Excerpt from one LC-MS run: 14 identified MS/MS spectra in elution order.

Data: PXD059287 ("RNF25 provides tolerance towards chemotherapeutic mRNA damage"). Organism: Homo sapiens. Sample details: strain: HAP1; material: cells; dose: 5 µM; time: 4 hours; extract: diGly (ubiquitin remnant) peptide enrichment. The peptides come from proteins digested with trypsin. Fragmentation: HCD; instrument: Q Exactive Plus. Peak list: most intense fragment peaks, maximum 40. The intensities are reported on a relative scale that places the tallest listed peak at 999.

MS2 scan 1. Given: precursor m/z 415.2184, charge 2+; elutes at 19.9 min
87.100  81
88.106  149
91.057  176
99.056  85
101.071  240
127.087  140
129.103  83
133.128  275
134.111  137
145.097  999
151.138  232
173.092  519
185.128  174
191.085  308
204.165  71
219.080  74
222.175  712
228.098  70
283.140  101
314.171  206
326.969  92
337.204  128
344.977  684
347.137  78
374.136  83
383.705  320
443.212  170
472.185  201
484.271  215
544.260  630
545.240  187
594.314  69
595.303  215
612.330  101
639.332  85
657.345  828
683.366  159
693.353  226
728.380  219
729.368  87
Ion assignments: 185.128 [y(1) +R[+10.0083]], 314.171 [y(2) +E], 443.212 [y(3) +E], 544.260 [y(4) +T], 657.345 [y(5) +L], 728.380 [y(6) +A], 173.092 [b(2) +TA], 639.332 [y(5)-18], 145.097 [a(2)]
Likeliest peptide: TALTEER[+10.0083]
How sure: 99%

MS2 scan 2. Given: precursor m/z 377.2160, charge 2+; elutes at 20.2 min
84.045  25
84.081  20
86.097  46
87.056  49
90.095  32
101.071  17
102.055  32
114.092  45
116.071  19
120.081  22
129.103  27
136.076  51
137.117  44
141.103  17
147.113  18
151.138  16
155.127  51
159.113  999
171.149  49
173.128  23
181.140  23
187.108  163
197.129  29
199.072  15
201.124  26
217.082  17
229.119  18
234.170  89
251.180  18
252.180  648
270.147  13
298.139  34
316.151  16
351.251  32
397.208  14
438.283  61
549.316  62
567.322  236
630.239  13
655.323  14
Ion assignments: 155.127 [y(1) +K[+8.0142]], 252.180 [y(2) +P], 351.251 [y(3) +V], 438.283 [y(4) +S], 567.322 [y(5) +E], 187.108 [b(2) +SV], 316.151 [b(3) +E], 137.117 [y(1)-18], 234.170 [y(2)-18], 549.316 [y(5)-18], 298.139 [b(3)-18], 159.113 [a(2)], 197.129 [VP internal], 199.072 [ES-18 internal], 201.124 [VE-28 internal], 217.082 [ES internal], 229.119 [VE internal], 84.045 [immonium E-18], 102.055 [immonium E]
Likeliest peptide: SVESVPK[+8.0142]
How sure: 99%

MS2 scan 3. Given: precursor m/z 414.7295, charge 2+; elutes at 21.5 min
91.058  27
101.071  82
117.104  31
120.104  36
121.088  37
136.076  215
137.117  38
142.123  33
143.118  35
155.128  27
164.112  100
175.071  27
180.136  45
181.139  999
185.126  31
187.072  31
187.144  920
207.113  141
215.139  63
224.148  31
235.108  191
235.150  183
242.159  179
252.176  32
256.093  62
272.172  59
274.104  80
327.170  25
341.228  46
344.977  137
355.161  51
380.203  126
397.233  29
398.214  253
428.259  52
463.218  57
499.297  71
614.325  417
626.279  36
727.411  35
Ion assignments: 155.128 [y(1) +K[+8.0142]], 242.159 [y(2) +S], 341.228 [y(3) +V], 428.259 [y(4) +S], 499.297 [y(5) +A], 614.325 [y(6) +D], 727.411 [y(7) +I], 215.139 [b(2) +TI], 137.117 [y(1)-18], 224.148 [y(2)-18], 187.144 [a(2)], 256.093 [DAS-18 internal], 274.104 [DAS internal]
Likeliest peptide: TIDASVSK[+8.0142]
How sure: 99%

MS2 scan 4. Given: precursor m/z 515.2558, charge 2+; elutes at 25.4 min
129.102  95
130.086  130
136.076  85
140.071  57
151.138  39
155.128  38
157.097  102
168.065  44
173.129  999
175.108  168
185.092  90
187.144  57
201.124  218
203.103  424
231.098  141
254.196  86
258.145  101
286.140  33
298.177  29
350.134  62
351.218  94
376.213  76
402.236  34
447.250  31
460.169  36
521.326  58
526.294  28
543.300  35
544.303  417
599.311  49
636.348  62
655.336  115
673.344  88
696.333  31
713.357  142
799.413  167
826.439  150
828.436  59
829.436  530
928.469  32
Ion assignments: 151.138 [y(1) +K[+4.0251]], 351.218 [y(3) +AE], 521.326 [y(5) +AV], 636.348 [y(6) +D], 799.413 [y(7) +Y], 928.469 [y(8) +E], 231.098 [b(2) +TE], 203.103 [a(2)], 286.140 [DAV internal], 350.134 [YDA internal], 136.076 [immonium Y]
Likeliest peptide: TEYDAVAEK[+4.0251]
How sure: 90%

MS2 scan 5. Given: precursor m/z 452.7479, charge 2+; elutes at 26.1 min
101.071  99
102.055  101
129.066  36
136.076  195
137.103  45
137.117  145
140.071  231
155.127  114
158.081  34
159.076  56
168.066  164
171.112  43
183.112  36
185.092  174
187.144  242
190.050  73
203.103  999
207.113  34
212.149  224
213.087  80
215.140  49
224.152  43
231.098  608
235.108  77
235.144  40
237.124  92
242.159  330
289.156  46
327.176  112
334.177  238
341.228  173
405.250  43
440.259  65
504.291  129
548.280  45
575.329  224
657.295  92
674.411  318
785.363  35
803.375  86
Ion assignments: 155.127 [y(1) +K[+8.0142]], 242.159 [y(2) +S], 341.228 [y(3) +V], 504.291 [y(4) +Y], 575.329 [y(5) +A], 231.098 [b(2) +TE], 137.117 [y(1)-18], 224.152 [y(2)-18], 213.087 [b(2)-18], 203.103 [a(2)], 171.112 [VA internal], 207.113 [AY-28 internal], 235.108 [AY internal], 334.177 [VAY internal], 102.055 [immonium E], 136.076 [immonium Y]
Likeliest peptide: TEVAYVSK[+8.0142]
How sure: 99%

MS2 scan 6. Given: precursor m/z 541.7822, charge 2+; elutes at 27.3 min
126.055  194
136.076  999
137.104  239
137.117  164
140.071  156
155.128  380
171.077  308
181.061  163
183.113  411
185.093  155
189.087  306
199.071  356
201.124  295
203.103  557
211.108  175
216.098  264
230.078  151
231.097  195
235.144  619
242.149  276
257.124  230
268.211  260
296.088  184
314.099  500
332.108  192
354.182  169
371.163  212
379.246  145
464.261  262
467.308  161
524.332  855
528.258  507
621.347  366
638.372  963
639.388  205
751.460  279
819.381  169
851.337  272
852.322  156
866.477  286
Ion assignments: 155.128 [y(1) +K[+8.0142]], 268.211 [y(2) +I], 467.308 [y(4) +AQ], 524.332 [y(5) +G], 638.372 [y(6) +N], 751.460 [y(7) +L], 866.477 [y(8) +D], 332.108 [b(3) +ESD], 137.117 [y(1)-18], 379.246 [y(3)-17], 621.347 [y(6)-17], 199.071 [b(2)-18], 314.099 [b(3)-18], 189.087 [a(2)], 257.124 [GAQ internal]
Likeliest peptide: ESDLNGAQIK[+8.0142]
How sure: 99%

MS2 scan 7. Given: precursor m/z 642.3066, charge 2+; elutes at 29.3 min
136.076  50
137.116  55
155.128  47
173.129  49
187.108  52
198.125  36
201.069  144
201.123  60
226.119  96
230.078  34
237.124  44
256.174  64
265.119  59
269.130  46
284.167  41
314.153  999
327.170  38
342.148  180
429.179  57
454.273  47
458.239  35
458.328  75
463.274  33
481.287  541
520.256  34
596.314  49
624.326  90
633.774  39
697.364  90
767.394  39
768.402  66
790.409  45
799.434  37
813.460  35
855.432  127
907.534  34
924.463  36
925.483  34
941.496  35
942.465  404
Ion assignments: 155.128 [y(1) +K[+8.0142]], 256.174 [y(2) +T], 481.287 [y(4) +PQ], 596.314 [y(5) +D], 697.364 [y(6) +T], 768.402 [y(7) +A], 855.432 [y(8) +S], 942.465 [y(9) +S], 342.148 [b(2) +C[+125.0477]L], 429.179 [b(3) +S], 137.116 [y(1)-18], 463.274 [y(4)-18], 924.463 [y(9)-18], 201.069 [a(1)], 314.153 [a(2)], 173.129 [LS-28 internal], 198.125 [PQ-28 internal], 201.123 [LS internal], 226.119 [PQ internal], 327.170 [PQT internal]
Likeliest peptide: C[+125.0477]LSSATDPQTK[+8.0142]
How sure: 90%

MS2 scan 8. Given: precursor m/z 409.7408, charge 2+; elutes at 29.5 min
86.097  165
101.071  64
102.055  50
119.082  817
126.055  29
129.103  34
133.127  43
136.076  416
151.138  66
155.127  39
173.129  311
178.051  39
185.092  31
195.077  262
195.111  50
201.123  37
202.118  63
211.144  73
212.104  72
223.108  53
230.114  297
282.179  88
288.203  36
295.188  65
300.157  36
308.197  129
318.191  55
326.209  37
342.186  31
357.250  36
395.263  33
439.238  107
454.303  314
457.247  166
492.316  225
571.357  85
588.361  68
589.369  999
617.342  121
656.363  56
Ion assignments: 151.138 [y(1) +K[+4.0251]], 282.179 [y(2) +M], 395.263 [y(3) +L], 492.316 [y(4) +P], 589.369 [y(5) +P], 295.188 [y(5)^2], 230.114 [b(2) +TQ], 133.127 [y(1)-18], 212.104 [b(2)-18], 202.118 [a(2)], 308.197 [PPL internal], 342.186 [PLM internal], 439.238 [PPLM internal], 86.097 [immonium L/I], 101.071 [immonium Q]
Likeliest peptide: TQPPLMK[+4.0251]
How sure: 99%

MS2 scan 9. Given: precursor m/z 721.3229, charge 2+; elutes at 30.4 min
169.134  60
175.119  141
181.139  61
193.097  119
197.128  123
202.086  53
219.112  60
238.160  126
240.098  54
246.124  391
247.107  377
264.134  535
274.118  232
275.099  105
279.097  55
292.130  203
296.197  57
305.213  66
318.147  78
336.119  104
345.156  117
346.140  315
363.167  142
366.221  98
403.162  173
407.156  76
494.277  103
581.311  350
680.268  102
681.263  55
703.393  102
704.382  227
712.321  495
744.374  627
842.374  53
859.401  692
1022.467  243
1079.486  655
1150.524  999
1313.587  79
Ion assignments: 181.139 [y(1) +R[+6.0201]], 238.160 [y(2) +G], 366.221 [y(3) +Q], 494.277 [y(4) +Q], 581.311 [y(5) +S], 744.374 [y(6) +Y], 859.401 [y(7) +D], 1022.467 [y(8) +Y], 1079.486 [y(9) +G], 1150.524 [y(10) +A], 1313.587 [y(11) +Y], 292.130 [b(2) +QY], 363.167 [b(3) +A], 842.374 [y(7)-17], 274.118 [b(2)-18], 345.156 [b(3)-18], 346.140 [b(3)-17], 403.162 [b(4)-17], 680.268 [b(6)-18], 264.134 [a(2)], 712.321 [parent-18^2], 279.097 [YD internal], 336.119 [GYD internal], 407.156 [AGYD internal]
Likeliest peptide: QYAGYDYSQQGR[+6.0201]
How sure: 99%

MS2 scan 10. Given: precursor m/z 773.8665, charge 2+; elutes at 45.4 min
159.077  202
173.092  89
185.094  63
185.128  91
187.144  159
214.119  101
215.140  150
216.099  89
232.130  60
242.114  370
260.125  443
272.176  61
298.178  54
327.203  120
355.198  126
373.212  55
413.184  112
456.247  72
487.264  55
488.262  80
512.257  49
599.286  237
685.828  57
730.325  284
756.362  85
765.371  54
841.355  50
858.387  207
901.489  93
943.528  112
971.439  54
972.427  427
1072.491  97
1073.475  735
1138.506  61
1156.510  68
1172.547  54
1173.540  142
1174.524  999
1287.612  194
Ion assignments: 185.128 [y(1) +R[+10.0083]], 413.184 [y(2) +C[+125.0477]], 512.257 [y(3) +V], 599.286 [y(4) +S], 730.325 [y(5) +M], 858.387 [y(6) +Q], 972.427 [y(7) +N], 1073.475 [y(8) +T], 1174.524 [y(9) +T], 1287.612 [y(10) +L], 159.077 [b(2) +TG], 260.125 [b(3) +T], 373.212 [b(4) +L], 841.355 [y(6)-17], 1156.510 [y(9)-18], 685.828 [y(11)-18^2], 242.114 [b(3)-18], 355.198 [b(4)-18], 456.247 [b(5)-18], 232.130 [a(3)], 187.144 [TL-28 internal], 215.140 [TL internal], 216.099 [TN internal]
Likeliest peptide: TGTLTTNQMSVC[+125.0477]R[+10.0083]
How sure: 90%

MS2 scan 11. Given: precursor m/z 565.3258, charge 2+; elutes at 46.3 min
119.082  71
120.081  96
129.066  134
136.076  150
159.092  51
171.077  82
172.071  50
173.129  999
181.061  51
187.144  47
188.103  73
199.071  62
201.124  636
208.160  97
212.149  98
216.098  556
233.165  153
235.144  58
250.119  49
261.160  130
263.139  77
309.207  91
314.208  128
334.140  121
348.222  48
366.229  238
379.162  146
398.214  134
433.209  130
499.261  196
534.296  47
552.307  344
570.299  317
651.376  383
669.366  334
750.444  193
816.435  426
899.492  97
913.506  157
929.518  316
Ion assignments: 212.149 [y(2) +GK[+8.0142]], 398.214 [y(4) +GE], 499.261 [y(5) +T], 570.299 [y(6) +A], 669.366 [y(7) +V], 816.435 [y(8) +F], 929.518 [y(9) +I], 201.124 [b(2) +TV], 314.208 [b(3) +I], 173.129 [a(2)], 233.165 [IF-28 internal], 261.160 [IF internal], 120.081 [immonium F]
Likeliest peptide: TVIFVATGEGK[+8.0142]
How sure: 90%

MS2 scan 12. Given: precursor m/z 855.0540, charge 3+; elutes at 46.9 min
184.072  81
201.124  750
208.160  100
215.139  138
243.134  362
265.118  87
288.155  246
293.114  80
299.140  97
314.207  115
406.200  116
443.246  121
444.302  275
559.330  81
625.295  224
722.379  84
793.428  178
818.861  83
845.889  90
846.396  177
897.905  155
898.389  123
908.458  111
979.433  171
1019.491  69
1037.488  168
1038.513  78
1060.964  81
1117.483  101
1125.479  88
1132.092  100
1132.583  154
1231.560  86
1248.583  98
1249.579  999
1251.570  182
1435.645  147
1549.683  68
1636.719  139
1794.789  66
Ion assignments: 444.302 [y(3) +MR[+6.0201]K[+4.0251]], 559.330 [y(4) +D], 722.379 [y(5) +Y], 793.428 [y(6) +A], 908.458 [y(7) +D], 1037.488 [y(8) +E], 1249.579 [y(10) +PD], 625.295 [y(10)^2], 1435.645 [y(12) +GE], 1549.683 [y(13) +N], 1636.719 [y(14) +S], 818.861 [y(14)^2], 1794.789 [y(16) +SA], 897.905 [y(16)^2], 979.433 [y(17)^2 +Y], 1060.964 [y(18)^2 +Y], 1125.479 [y(19)^2 +E], 1231.560 [y(21)^2 +VI], 201.124 [b(2) +TV], 314.207 [b(3) +I], 443.246 [b(4) +E], 1019.491 [y(8)-18], 215.139 [IE-28 internal], 243.134 [IE internal], 265.118 [EY-28 internal], 293.114 [EY internal], 406.200 [IEY internal]
Likeliest peptide: TVIEYYSASNGEPDEDAYDMR[+6.0201]K[+4.0251]
How sure: 99%

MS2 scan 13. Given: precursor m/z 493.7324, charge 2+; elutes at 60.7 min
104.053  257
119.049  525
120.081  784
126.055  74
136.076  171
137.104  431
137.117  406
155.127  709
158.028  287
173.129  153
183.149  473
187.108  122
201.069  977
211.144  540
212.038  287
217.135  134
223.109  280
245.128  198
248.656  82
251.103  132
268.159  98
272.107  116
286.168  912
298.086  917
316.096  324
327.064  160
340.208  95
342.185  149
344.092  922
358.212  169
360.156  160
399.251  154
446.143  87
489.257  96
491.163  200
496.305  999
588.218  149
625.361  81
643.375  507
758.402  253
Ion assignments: 155.127 [y(1) +K[+8.0142]], 286.168 [y(2) +M], 399.251 [y(3) +I], 496.305 [y(4) +P], 248.656 [y(4)^2], 643.375 [y(5) +F], 758.402 [y(6) +D], 344.092 [b(2) +C[+125.0477]D], 491.163 [b(3) +F], 588.218 [b(4) +P], 137.117 [y(1)-18], 268.159 [y(2)-18], 201.069 [a(1)], 316.096 [a(2)], 183.149 [PI-28 internal], 211.144 [PI internal], 217.135 [FP-28 internal], 245.128 [FP internal], 342.185 [PIM internal], 358.212 [FPI internal], 360.156 [DFP internal], 489.257 [FPIM internal], 104.053 [immonium M], 120.081 [immonium F]
Likeliest peptide: C[+125.0477]DFPIMK[+8.0142]
How sure: 90%

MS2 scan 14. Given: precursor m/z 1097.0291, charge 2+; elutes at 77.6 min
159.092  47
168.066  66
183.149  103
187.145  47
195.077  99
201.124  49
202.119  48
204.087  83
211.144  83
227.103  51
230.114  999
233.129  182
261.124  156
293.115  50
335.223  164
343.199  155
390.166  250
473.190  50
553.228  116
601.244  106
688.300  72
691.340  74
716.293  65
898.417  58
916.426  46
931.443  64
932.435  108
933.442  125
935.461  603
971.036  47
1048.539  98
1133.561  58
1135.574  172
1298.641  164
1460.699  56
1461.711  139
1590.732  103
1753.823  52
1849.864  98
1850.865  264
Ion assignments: 335.223 [y(3) +PSK[+4.0251]], 691.340 [y(5) +C[+125.0477]Q], 935.461 [y(7) +PF], 1048.539 [y(8) +L], 1135.574 [y(9) +S], 1298.641 [y(10) +Y], 1461.711 [y(11) +Y], 1590.732 [y(12) +E], 1753.823 [y(13) +Y], 1850.865 [y(14) +P], 230.114 [b(2) +TQ], 343.199 [b(3) +L], 202.119 [a(2)], 183.149 [LP-28 internal], 201.124 [SL internal], 211.144 [LP internal], 233.129 [PY-28 internal], 261.124 [PY internal], 293.115 [YE internal], 390.166 [PYE internal], 473.190 [PFC[+125.0477] internal], 553.228 [PYEY internal], 601.244 [PFC[+125.0477]Q internal], 716.293 [PYEYY internal]
Likeliest peptide: TQLPYEYYSLPFC[+125.0477]QPSK[+4.0251]
How sure: 90%